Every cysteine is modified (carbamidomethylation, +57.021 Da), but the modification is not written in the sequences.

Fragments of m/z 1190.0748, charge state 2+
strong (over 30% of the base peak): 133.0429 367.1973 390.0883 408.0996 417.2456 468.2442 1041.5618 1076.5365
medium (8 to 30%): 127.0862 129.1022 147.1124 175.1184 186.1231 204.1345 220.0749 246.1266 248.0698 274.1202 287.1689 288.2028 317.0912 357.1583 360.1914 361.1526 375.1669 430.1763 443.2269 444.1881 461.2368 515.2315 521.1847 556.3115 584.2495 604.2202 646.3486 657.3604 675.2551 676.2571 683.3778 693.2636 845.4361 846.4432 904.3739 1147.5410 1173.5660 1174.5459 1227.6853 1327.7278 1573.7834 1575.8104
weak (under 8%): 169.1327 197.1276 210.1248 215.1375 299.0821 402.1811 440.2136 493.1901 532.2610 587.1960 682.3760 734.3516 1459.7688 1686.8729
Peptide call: CSCLTALDMTGKPVYTLTYGK - secure, 99%
Elemental formula: C103H167N25O33S3
Monoisotopic mass: 2378.1320 Da
Precursor mass error: +1.3 ppm
Cleavages seen: 13 of 20
Observed mass: 2378.135 Da
Order not shown by the fragments: C1-S2, T5-A6, D8-M9, T10-K12, P13-V14, T16-L17
Peak annotations:
- y1-18, 129.1022
- a1, 133.0429
- y1, 147.1124
- internal PV-28, 169.1327
- y2-18, 186.1231
- internal PV, 197.1276
- y2, 204.1345
- internal LT, 215.1375
- a2, 220.0749
- internal CL-28, 246.1266
- b2, 248.0698
- internal CL, 274.1202
- internal TGK, 287.1689
- internal CLT-18, 357.1583
- internal PVY, 360.1914
- internal SCL, 361.1526
- y3, 367.1973
- internal CLT, 375.1669
- b3-18, 390.0883
- b3, 408.0996
- internal PVYT, 461.2368
- y4, 468.2442
- a4, 493.1901
- b4, 521.1847
- b5-18, 604.2202
- b6-18, 675.2551
- y6, 682.3760
- b6, 693.2636
- y7, 845.4361
- y7 iso1, 846.4432
- y9, 1041.5618
- y12, 1327.7278
- y14, 1573.7834
- y15, 1686.8729

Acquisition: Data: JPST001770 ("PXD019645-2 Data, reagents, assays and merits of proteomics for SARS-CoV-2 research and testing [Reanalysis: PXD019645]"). The study provides deep-scale proteomes of cell lines used in SARS-CoV-2 research (Calu-3, Caco-2, ACE2-transfected A549 and Vero E6) and follows proteome changes in Vero E6 cells on viral infection. It also builds spectral libraries for DIA and PRM assays of SARS-CoV-2 proteins. The sample was digested using trypsin. What were the spectra measured on? Orbitrap Fusion Lumos.